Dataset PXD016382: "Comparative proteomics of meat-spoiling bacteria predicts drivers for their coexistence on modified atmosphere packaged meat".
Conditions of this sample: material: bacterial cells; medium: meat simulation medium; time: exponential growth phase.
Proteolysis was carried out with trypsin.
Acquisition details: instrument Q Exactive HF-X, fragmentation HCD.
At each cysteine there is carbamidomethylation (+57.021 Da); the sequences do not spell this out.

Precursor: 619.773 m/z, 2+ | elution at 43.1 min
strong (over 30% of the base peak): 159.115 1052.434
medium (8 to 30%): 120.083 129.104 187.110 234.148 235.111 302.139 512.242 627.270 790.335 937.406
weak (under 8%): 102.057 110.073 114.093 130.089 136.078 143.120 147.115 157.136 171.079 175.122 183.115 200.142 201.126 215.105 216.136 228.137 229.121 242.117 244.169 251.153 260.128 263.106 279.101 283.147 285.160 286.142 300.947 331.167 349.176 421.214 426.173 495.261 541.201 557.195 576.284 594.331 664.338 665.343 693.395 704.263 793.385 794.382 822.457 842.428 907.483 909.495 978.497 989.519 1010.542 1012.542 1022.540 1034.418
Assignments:
147.115,y1 +K
234.148,y2 +S
349.176,y3 +D
512.242,y4 +Y
627.270,y5 +D
790.335,y6 +Y
937.406,y7 +F
1052.434,y8 +D
187.110,b2 +SV
302.139,b3 +D
129.104,y1-H2O
130.089,y1-NH3
216.136,y2-H2O
331.167,y3-H2O
1034.418,y8-H2O
159.115,a2
215.105,internal VD
235.111,internal DF-CO
263.106,internal DF
279.101,internal YD
426.173,internal DFY
541.201,internal DFYD
557.195,internal YDYD
120.083,immonium F
136.078,immonium Y
Suggested sequence: SVDFYDYDSK - 0.99
Mods: none | Chemical formula: C56H75N11O21 | Share of listed intensity explained: 78% | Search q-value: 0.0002 | Taxon: Carnobacterium maltaromaticum | Neutral mass: 1237.531 Da